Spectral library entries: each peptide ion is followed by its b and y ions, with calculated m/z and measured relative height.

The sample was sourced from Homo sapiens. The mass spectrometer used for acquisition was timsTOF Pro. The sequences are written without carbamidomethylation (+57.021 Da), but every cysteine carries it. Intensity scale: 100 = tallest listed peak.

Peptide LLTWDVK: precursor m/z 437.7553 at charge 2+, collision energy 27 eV
246.181  29 "y2"
361.208  21 "y3"
547.287  24 "y4"
648.335  100 "y5"
761.419  16 "y6"

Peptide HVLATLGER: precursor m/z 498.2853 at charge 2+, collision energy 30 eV
237.135  94 "b2"
361.183  22 "y3"
421.256  23 "b4"
474.267  28 "y4"
575.315  32 "y5"
635.388  22 "b6"
646.352  33 "y6"
759.436  100 "y7"
858.504  50 "y8"

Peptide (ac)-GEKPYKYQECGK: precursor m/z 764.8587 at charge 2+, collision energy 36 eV
364.165  92 "y3"
454.230  46 "b4"
621.266  63 "y5"
745.388  88 "b6"
784.329  71 "y6"
908.451  91 "b7"
912.424  100 "y7"
1165.552  52 "b9"

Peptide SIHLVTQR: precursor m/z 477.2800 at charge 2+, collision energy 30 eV
303.178  54 "y2"
404.225  77 "y3"
451.266  75 "b4"
503.294  77 "y4"
550.335  71 "b5"
616.378  100 "y5"
753.437  23 "y6"

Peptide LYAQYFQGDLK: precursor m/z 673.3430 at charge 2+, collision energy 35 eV
277.155  59 "b2"
375.224  71 "y3"
432.245  75 "y4"
560.304  90 "y5"
639.314  32 "b5"
707.372  100 "y6"
786.382  73 "b6"
870.436  92 "y7"
914.441  29 "b7"
998.494  46 "y8"
1069.531  68 "y9"
1232.595  61 "y10"

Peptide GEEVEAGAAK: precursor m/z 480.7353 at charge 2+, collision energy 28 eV
346.208  47 "y4"
415.182  64 "b4"
417.246  67 "y5"
546.288  59 "y6"
645.357  100 "y7"
774.399  57 "y8"

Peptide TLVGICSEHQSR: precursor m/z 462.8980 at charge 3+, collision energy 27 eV
215.139  43 "b2"
262.151  100 "y2"
328.659  43 "y5++"
390.210  32 "y3"
452.191  53 "y7++"
484.313  48 "b5"
537.243  78 "y9++"
656.311  54 "y5"
743.343  89 "y6"
903.374  33 "y7"
1073.479  31 "y9"

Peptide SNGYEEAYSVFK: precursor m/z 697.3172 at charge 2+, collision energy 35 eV
259.104  61 "b3"
393.250  66 "y3"
480.282  100 "y4"
551.210  58 "b5"
643.345  36 "y5"
714.382  37 "y6"
843.425  40 "y7"
972.467  39 "y8"
1192.552  32 "y10"

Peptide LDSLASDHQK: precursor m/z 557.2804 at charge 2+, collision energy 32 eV
229.118  100 "b2"
316.150  86 "b3"
412.230  62 "y3"
527.257  63 "y4"
614.289  36 "y5"
685.326  57 "y6"
798.410  72 "y7"
885.442  70 "y8"
1000.469  62 "y9"